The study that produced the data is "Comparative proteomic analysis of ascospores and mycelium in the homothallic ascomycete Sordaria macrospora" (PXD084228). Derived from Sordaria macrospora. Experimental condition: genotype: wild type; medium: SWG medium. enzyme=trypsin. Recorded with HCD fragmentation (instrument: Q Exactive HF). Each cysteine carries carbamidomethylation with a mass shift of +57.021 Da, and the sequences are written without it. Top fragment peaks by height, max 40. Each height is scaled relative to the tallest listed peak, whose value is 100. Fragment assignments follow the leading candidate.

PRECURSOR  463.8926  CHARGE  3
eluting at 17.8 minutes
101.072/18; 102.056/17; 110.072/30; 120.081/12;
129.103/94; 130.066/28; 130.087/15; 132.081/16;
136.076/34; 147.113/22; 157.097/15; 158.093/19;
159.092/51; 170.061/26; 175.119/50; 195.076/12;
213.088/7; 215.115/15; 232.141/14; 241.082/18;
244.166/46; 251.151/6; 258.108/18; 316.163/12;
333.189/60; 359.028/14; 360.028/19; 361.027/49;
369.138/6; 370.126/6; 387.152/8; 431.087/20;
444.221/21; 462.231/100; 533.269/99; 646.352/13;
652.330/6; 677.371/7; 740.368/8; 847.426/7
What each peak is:
175.12 → y(1) +R
232.14 → y(2) +G
333.19 → y(3) +T
462.23 → y(4) +E
533.27 → y(5) +A
646.35 → y(6) +L
847.43 → y(8) +SN
157.10 → b(2) +GV
158.09 → y(1)-NH3
215.12 → y(2)-NH3
316.16 → y(3)-NH3
444.22 → y(4)-H2O
129.10 → a(2)
258.11 → int QE
369.14 → int QEE-H2O
387.15 → int QEE
101.07 → imm. Q
102.06 → imm. E
Rank 1: GVQEESNLAETGR
Conf.: confident, 99%
PTMs: none | Chemical formula: C55H92N18O24 | Calculated monoisotopic mass: 1388.6532 Da | Precursor mass error: +2.0 ppm | Explained intensity: 57% | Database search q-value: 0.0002 | From protein: ATP synthase subunit alpha (SMACR_05959, A0A8S8ZW40) | Position in protein: 59-71 | Species: Sordaria macrospora | Residues the ladder does not order: G1-V2, Q3-E5, S6-N7